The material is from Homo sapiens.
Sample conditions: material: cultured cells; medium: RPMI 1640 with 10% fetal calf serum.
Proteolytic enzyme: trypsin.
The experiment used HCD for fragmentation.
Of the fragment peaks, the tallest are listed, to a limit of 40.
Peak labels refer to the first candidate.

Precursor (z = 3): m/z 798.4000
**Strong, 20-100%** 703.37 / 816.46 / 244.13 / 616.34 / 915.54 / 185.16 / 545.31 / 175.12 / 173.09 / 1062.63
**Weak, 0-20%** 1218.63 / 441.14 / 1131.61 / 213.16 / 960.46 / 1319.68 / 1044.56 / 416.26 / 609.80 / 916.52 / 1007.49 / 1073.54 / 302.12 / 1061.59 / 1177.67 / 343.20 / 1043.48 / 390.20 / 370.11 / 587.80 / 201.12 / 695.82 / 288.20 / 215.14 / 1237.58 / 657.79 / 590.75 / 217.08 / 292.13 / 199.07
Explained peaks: 173.09 = b2+, 175.12 = y1+, 185.16 = int VL-CO, 199.07 = int SE-H2O, 201.12 = int LS, 213.16 = int VL, 215.14 = int LT, 217.08 = int SE, 244.13 = b3+, 288.20 = y2+, 343.20 = b4+, 416.26 = y3+, 545.31 = y4+, 616.34 = y5+, 703.37 = y6+, 816.46 = y7+, 960.46 = b9+, 1073.54 = b10+, 1218.63 = y11+, 1319.68 = y12+
Sequences that fit: {"TAAVSC(+57.02)LWALTSSEVLSAEQIR as its M+1 isotope": "fairly high, 90%"}
Modifications: carbamidomethylation on C6
Elemental formula: C103H170N28O35S
Theoretical neutral mass: 2391.2104 Da
Share of listed intensity explained: 67%
Bond coverage: 13 of 21
Source protein: Dynein axonemal assembly factor 5 (DNAAF5, Q86Y56)
Residues the ladder does not order: T1-A2, S5-A9, S12-V15